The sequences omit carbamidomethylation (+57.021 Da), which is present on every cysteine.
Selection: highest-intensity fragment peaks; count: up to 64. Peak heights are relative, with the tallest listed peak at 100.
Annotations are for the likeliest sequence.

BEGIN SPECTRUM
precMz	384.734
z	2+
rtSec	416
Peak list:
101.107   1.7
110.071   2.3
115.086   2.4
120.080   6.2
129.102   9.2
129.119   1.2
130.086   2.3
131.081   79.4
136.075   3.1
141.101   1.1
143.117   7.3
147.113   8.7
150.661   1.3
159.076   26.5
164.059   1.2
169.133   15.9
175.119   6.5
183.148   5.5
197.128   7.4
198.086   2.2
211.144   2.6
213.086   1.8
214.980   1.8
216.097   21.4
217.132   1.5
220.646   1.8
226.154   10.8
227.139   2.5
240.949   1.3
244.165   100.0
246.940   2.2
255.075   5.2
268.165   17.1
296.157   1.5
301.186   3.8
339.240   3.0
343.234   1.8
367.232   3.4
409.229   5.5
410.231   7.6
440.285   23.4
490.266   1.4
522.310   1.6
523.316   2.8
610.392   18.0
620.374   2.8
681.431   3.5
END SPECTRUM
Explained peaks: 147.11 = y1 | 244.17 = y2 | 343.23 = y3 | 440.29 = y4 | 220.65 = y4^2 | 610.39 = y6 | 681.43 = y7 | 159.08 = b2 | 216.10 = b3 | 129.10 = y1-H2O | 130.09 = y1-NH3 | 226.15 = y2-H2O | 227.14 = y2-NH3 | 198.09 = b3-H2O | 131.08 = a2 | 169.13 = PV-CO internal | 183.15 = LP-CO internal | 197.13 = PV internal | 211.14 = LP internal | 268.17 = GLP internal | 367.23 = GLPV internal | 101.11 = imm K
Matches:
#1 SAGLPVPK (0.99)
Calculated monoisotopic mass: 767.4541 Da | Cleavages seen: 7 of 7 | Measured neutral mass: 767.453 Da | Order not shown by the fragments: none

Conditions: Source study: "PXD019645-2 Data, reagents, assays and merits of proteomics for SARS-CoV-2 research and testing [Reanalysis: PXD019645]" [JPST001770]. The enzyme used for digestion was trypsin. Tandem mass spectra were obtained on Orbitrap Fusion Lumos.